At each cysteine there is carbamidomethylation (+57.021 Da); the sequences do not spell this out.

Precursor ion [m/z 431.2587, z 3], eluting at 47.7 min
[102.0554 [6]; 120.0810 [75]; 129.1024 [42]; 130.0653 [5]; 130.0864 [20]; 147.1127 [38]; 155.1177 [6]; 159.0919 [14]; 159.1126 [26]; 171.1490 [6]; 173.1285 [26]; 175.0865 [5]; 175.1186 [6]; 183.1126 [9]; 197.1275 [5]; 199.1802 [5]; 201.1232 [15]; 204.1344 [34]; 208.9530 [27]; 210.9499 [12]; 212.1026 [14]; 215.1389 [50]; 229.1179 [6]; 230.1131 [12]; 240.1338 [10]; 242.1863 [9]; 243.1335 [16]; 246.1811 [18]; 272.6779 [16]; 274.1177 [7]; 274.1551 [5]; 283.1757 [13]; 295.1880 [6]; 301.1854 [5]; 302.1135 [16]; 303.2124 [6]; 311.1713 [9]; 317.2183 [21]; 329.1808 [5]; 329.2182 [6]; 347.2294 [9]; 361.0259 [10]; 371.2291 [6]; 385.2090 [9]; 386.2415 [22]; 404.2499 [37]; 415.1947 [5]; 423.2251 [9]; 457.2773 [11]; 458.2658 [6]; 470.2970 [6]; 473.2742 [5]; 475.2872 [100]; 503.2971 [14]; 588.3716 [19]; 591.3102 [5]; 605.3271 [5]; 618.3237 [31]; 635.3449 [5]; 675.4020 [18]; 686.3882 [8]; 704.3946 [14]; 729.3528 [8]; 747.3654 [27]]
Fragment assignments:
* 475.2872 = y5
* 120.0810 = imm F
* 129.1024 = y1-18
* 147.1127 = y1
* 404.2499 = y4
* 173.1285 = internal-SI-28
* 386.2415 = y4-18
* 130.0864 = y1-17
* 588.3716 = y6
* 246.1811 = y2
* 675.4020 = y7
* 201.1232 = internal-SI
* 704.3946 = b6
* 212.1026 = internal-AGT-18
* 230.1131 = internal-AGT
* 457.2773 = y5-18
* 183.1126 = internal-SI-18
* 347.2294 = y3
* 242.1863 = b2
* 686.3882 = b6-18
* 329.2182 = y3-18
* 229.1179 = internal-EV
* 470.2970 = b4
* 102.0554 = imm E
* 371.2291 = b3
* 458.2658 = y5-17
* 473.2742 = b9(2+)
* 329.1808 = internal-SIAG
Proposed peptide: LKEVFSIAGTVK
Reliability: high, 99%
Mods: none
Precursor mass error: -0.4 ppm
Matched intensity: 55%
Species: Mus musculus
Order taken from the database: L1-K2

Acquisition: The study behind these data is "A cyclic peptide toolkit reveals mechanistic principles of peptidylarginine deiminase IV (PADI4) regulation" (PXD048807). In terms of species, the sample is from Mus musculus. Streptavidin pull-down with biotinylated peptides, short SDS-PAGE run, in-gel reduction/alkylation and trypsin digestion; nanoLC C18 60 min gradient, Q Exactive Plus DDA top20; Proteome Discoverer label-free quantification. Experimental condition: strain: E14 mouse embryonic stem cells; material: cell lysate; genotype: stable expression of human PADI4; extract: cyclic peptide pull-down. Digestion enzyme: trypsin. Precursor fragmentation: HCD.